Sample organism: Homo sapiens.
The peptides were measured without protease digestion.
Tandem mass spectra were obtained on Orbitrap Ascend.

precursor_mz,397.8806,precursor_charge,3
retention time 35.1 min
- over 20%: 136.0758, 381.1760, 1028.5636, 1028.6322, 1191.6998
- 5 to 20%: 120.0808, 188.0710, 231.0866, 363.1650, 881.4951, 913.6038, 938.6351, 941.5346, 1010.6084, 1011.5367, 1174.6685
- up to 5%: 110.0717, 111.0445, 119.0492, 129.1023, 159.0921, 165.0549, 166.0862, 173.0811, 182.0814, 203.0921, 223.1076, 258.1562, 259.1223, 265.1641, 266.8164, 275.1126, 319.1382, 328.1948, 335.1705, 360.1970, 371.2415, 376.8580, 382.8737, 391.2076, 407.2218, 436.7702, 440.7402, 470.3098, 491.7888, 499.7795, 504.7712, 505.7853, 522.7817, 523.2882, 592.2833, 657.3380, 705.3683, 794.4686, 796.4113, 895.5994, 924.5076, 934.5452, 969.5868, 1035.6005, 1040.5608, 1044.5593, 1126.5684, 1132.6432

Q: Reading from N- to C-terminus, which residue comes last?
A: F (phenylalanine).

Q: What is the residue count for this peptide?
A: 9 residues long.

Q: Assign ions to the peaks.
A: 166.0862 = y1 +F; 657.3380 = y5; 407.2218 = y6^2 +R; 941.5346 = y7 +K; 1028.5636 = y8 +S; 796.4113 = y6-17; 924.5076 = y7-17; 1011.5367 = y8-17; 505.7853 = y8-18^2; 504.7712 = b8-18^2; 223.1076 = a2; 391.2076 = internal FRS; 120.0808 = imm(F); 136.0758 = imm(Y)

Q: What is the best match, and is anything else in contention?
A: YSKRFRSTF
Estimated probability: 99%
Looks chimeric with: RTIVIRRDY (3+), giving 182.0814 = y1; 258.1562 = b2; 371.2415 = b3; 470.3098 = b4; 895.5994 = b7; 934.5452 = y7; 1035.6005 = y8